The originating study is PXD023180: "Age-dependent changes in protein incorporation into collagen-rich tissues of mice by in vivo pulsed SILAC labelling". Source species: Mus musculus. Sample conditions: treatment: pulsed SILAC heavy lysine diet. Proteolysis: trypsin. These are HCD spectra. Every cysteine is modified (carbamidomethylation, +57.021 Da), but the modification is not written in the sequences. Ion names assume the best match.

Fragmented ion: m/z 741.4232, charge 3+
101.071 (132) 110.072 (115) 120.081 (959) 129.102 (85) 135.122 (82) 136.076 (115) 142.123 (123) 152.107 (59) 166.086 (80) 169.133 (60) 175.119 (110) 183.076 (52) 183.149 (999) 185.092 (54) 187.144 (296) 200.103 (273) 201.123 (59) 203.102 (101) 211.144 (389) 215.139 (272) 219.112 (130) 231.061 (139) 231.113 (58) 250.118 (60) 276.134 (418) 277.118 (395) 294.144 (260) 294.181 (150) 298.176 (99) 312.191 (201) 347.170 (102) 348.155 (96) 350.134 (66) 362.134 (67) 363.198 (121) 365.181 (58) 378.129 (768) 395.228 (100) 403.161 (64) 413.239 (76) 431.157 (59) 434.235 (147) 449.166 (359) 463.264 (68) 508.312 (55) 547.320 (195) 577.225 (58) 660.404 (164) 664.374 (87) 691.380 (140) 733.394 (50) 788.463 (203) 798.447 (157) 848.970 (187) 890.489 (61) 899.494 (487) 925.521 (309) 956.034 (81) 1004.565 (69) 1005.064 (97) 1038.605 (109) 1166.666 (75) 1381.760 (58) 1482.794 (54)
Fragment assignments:
101.071	imm Q
110.072	imm H
175.119	y1
187.144	a2
215.139	b2
294.181	b3-H2O
312.191	b3
363.198	y3
413.239	internal TPIT
434.235	y4
463.264	y8 2+
508.312	b5-H2O
547.320	y5
660.404	y6
691.380	y12 2+
733.394	y13-NH3 2+
788.463	y7
798.447	y14 2+
848.970	y15 2+
890.489	y16-H2O 2+
899.494	y16 2+
925.521	y8
956.034	y17 2+
1004.565	y18 2+
1005.064	y18 2+ 13C
1038.605	y9
1166.666	y10
1381.760	y12
1482.794	y13
Best match: LTPITTLTSQQIHQILASTR
Probability correct: 99%
Modified residues: none; Elemental formula: C97H168N28O31; Calculated mass: 2221.2430 Da; From protein: Collagen alpha-3(VI) chain (Col6a3, E9PWQ3); Position in protein: 1402-1421; Species: Mus musculus; Neutral mass: 2221.248 Da; Order not shown by the fragments: L1-T2, S9-Q10, S18-T19